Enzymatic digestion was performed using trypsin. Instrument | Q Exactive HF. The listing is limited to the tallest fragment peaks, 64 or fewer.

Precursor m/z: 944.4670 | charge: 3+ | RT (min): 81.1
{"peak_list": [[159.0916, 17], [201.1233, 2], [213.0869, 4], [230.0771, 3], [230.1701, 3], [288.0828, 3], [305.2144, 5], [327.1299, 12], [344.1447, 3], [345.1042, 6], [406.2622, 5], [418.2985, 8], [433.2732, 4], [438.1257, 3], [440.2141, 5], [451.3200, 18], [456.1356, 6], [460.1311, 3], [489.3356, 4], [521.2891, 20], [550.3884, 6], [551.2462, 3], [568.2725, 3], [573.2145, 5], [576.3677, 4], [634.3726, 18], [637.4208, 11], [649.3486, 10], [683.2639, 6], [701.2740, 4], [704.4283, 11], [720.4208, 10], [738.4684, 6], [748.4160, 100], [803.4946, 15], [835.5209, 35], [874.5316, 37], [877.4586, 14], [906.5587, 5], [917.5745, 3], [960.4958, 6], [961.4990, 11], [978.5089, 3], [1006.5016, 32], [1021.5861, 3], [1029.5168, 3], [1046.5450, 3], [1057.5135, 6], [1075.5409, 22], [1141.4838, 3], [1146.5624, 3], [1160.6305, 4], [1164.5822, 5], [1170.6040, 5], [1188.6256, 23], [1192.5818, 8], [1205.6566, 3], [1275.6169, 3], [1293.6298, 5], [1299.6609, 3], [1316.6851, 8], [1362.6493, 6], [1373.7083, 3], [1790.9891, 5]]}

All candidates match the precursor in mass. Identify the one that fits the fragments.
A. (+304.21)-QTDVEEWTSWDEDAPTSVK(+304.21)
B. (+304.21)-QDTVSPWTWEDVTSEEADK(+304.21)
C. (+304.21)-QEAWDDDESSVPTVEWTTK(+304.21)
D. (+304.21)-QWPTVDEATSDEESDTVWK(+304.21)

A.

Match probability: 99%
Labelled peaks: {"b4": 748.4160, "y5": 835.5209, "b6": 1006.5016, "y1": 451.3200, "W immonium": 159.0916, "b5": 877.4586, "y3": 637.4208, "b3": 649.3486, "a4": 720.4208, "b7": 1192.5818, "y4": 738.4684, "y2": 550.3884, "b9-H2O": 1362.6493, "b8": 1293.6298, "intact tag": 305.2144, "y6": 906.5587, "a7": 1164.5822, "b1": 433.2732, "y7": 1021.5861, "a6": 978.5089, "b8-H2O": 1275.6169, "int(DVE)": 344.1447}